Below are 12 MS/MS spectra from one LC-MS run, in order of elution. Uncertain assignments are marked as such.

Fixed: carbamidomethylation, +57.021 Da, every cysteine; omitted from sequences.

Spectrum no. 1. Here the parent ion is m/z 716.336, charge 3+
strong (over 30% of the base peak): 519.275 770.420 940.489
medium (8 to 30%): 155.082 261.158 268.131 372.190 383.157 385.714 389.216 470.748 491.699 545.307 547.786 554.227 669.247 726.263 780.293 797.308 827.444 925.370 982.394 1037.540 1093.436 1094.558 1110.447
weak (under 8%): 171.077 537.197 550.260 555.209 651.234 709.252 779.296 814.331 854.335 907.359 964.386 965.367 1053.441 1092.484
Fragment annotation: no assignments
Peptide: none found

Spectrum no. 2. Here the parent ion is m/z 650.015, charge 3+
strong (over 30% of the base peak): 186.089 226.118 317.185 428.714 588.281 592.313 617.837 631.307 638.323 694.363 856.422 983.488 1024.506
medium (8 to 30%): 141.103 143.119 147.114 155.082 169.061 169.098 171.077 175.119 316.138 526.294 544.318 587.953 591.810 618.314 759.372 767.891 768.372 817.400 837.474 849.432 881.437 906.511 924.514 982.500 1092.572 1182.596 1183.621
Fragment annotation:
175.119,y(1) +R
631.307,y(5)
759.372,y(6) +Q
856.422,y(7) +P
428.714,y(7) 2+
1024.506,y(9) +PA
817.400,y(15) 2+
544.318,b(5)
837.474,b(8) +PPV
924.514,b(9) +S
526.294,b(5)-H2O
906.511,b(9)-H2O
592.313,int(PAPQPT)
Peptide: AK[+14.0157]TQTPPVSPAPQPTEER
ID confidence: 35%

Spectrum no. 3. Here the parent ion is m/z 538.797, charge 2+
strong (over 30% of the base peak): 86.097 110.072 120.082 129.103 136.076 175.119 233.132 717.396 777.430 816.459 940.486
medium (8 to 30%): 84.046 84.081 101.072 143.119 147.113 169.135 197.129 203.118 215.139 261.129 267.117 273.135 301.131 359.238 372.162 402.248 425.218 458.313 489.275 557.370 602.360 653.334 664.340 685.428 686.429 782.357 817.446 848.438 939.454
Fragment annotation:
175.119,y(1) +R
489.275,y(4) +AK[+27.9949]S
602.360,y(5) +L
717.396,y(6) +D
816.459,y(7) +V
261.129,b(2) +M[+15.9949]L
197.129,b(2)-CH4SO
233.132,a(2)
86.097,immonium L/I
Peptide: M[+15.9949]LVDLAK[+27.9949]SR
ID confidence: 85%
Modified residues: oxidation on M1 and formylation on K7
Elemental formula: C45H81N13O15S

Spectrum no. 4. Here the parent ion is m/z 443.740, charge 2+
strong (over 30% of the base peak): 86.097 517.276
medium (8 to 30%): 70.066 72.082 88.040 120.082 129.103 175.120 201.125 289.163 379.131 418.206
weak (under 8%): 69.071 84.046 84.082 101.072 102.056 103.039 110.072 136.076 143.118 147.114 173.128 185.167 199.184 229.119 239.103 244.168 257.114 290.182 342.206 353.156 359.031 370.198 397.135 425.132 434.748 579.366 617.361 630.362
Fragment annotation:
175.120,y(1) +R
289.163,y(2) +N
418.206,y(3) +E
517.276,y(4) +V
630.362,y(5) +I
257.114,b(2) +[+27.9949]-ID
370.198,b(3) +I
239.103,b(2)-H2O
229.119,a(2)
342.206,a(3)
72.082,immonium V
84.046,immonium E-H2O
86.097,immonium L/I
88.040,immonium D
102.056,immonium E
Peptide: [+27.9949]-IDIVENR
ID confidence: 85%
Modified residues: formylation on the N-terminus
Elemental formula: C37H63N11O14

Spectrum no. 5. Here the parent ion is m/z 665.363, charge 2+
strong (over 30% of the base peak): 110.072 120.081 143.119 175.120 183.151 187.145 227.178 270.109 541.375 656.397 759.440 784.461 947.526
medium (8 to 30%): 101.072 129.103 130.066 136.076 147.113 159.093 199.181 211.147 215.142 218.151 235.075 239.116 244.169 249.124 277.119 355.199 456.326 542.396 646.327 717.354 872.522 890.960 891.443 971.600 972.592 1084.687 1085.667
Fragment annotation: no assignments
Peptide: no peptide assigned

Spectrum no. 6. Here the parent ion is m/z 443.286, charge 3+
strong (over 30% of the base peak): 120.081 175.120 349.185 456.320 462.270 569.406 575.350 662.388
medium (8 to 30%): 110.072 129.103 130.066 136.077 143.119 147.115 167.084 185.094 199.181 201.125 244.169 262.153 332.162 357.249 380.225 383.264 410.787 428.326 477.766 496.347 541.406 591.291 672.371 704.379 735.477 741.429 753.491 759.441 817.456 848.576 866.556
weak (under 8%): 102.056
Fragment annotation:
175.120,y(1) +R
262.153,y(2) +S
349.185,y(3) +S
462.270,y(4) +I
575.350,y(5) +L
662.388,y(6) +S
759.441,y(7) +P
380.225,y(7) 2+
244.169,b(2) +TK[+14.0157]
357.249,b(3) +L
456.320,b(4) +V
569.406,b(5) +L
753.491,b(7) +PS
332.162,y(3)-NH3
741.429,y(7)-H2O
735.477,b(7)-H2O
428.326,a(4)
541.406,a(5)
167.084,int(PS-H2O)
185.094,int(PS)
201.125,int(SL)
Peptide: TK[+14.0157]LVLPSLISSR
ID confidence: 90%
Modified residues: methylation on K2
Elemental formula: C60H110N16O17

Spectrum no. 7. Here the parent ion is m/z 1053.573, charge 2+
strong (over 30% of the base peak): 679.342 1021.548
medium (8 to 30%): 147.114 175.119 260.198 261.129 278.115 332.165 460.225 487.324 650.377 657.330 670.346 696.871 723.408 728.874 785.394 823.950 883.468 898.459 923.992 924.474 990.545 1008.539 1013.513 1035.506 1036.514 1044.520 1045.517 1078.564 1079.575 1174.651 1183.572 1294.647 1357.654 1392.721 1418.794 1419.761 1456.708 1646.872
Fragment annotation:
147.114,y(1) +K
260.198,y(2) +I
487.324,y(4) +NI
650.377,y(5) +Y
1294.647,y(11)
1646.872,y(14) +PLK[+14.0157]
823.950,y(14) 2+
261.129,b(2) +M[+15.9949]L
332.165,b(3) +A
460.225,b(4) +Q
1357.654,b(12)
679.342,b(12) 2+
1456.708,b(13) +V
728.874,b(13) 2+
1419.761,y(12)-NH3
670.346,int(PLK[+14.0157]DSD)
Peptide: M[+15.9949]LAQPLK[+14.0157]DSDVEVYNIIK
ID confidence: 80%

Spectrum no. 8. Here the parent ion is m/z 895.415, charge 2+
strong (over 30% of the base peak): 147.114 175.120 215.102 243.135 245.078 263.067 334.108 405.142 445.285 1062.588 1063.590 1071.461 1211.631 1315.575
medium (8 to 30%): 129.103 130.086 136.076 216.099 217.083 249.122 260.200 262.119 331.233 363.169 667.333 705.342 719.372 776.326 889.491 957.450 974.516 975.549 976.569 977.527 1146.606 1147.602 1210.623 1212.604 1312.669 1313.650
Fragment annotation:
719.372,y(6)
957.450,y(8) +HT
263.067,b(2) +[+27.9949]-SM[+15.9949]
334.108,b(3) +A
405.142,b(4) +A
776.326,b(8)
1071.461,b(11) +GHT
1315.575,b(13) +PF
243.135,y(2)-H2O
216.099,int(ASG)
Peptide: [+27.9949]-SM[+15.9949]AASGNLGHTPFVDEL
ID confidence: 40%

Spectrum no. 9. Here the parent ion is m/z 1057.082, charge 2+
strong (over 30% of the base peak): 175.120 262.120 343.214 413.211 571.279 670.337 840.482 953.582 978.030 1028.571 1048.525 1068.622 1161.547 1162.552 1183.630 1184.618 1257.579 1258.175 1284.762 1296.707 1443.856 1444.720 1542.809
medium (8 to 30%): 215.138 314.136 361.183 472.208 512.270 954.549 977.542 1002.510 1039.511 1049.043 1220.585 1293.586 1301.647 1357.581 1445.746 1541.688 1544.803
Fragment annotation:
175.120,y(1) +R
343.214,y(3) +PA
953.582,y(9)
1068.622,y(10) +D
1183.630,y(11) +D
1296.707,y(12) +L
978.030,y(18) 2+
472.208,b(5)
571.279,b(6) +V
670.337,b(7) +V
314.136,int(PSE)
512.270,int(PSEVV)
Peptide: ASPSEVVFLDDIGANLK[+14.0157]PAR
ID confidence: 80%

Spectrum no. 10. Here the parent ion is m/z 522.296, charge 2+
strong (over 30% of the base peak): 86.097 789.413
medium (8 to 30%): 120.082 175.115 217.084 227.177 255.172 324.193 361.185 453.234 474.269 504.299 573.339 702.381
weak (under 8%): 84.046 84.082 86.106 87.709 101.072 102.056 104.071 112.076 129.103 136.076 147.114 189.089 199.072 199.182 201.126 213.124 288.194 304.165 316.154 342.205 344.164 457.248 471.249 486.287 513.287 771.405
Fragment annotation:
304.165,y(2) +ER
361.185,y(3) +G
474.269,y(4) +I
573.339,y(5) +V
702.381,y(6) +E
789.413,y(7) +S
255.172,b(2) +[+27.9949]-LI
342.205,b(3) +S
471.249,b(4) +E
457.248,y(4)-NH3
771.405,y(7)-H2O
324.193,b(3)-H2O
453.234,b(4)-H2O
227.177,a(2)
513.287,precursor-H2O 2+
189.089,int(SE-CO)
199.072,int(SE-H2O)
201.126,int(IS)
217.084,int(SE)
316.154,int(SEV)
84.046,immonium E-H2O
86.097,immonium L/I
102.056,immonium E
Peptide: [+27.9949]-LISEVIGER
ID confidence: 85%
Modified residues: formylation on the N-terminus
Elemental formula: C45H78N12O16

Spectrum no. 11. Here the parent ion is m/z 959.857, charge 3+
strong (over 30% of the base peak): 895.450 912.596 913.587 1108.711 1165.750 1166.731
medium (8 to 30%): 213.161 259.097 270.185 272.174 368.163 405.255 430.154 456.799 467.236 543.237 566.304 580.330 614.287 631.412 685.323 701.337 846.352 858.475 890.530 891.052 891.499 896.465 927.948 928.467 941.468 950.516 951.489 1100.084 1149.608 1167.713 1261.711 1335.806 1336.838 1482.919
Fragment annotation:
631.412,y(6)
912.596,y(9) +PAI
456.799,y(9) 2+
1108.711,y(11) +PV
1165.750,y(12) +G
890.530,y(18) 2+
1100.084,y(22) 2+
1149.608,y(23) 2+ +V
213.161,b(2) +IV
270.185,b(3) +G
368.163,int(GYF)
Peptide: IVGYFVSGCDPSIM[+15.9949]GIGPVPAISGALK[+28.0313]K
ID confidence: 30%

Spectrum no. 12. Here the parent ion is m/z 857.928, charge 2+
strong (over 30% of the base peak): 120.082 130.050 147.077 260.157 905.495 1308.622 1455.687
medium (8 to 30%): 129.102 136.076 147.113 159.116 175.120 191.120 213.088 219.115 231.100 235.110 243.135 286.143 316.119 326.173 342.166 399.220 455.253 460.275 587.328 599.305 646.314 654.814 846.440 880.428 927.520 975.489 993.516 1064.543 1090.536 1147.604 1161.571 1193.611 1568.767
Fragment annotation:
147.077,y(1) +Q
219.115,b(2) +FA
880.428,b(7)
993.516,b(8) +L
1064.543,b(9) +A
1308.622,b(11) +ED
654.814,b(11) 2+
1455.687,b(12) +F
1568.767,b(13) +L
130.050,y(1)-NH3
243.135,y(2)-NH3
975.489,b(8)-H2O
191.120,a(2)
120.082,immonium F
Peptide: FADEFNK[+28.0313]LAEDFLQ
ID confidence: 80%

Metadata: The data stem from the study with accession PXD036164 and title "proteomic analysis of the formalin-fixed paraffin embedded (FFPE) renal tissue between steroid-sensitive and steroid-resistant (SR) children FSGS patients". The sample was taken from Homo sapiens. Sample details: material: kidney biopsy, formalin-fixed paraffin-embedded; clinical group: focal segmental glomerulosclerosis (children). The sample was digested using trypsin. Peptides were fragmented with HCD and the spectra were recorded on Q Exactive HF.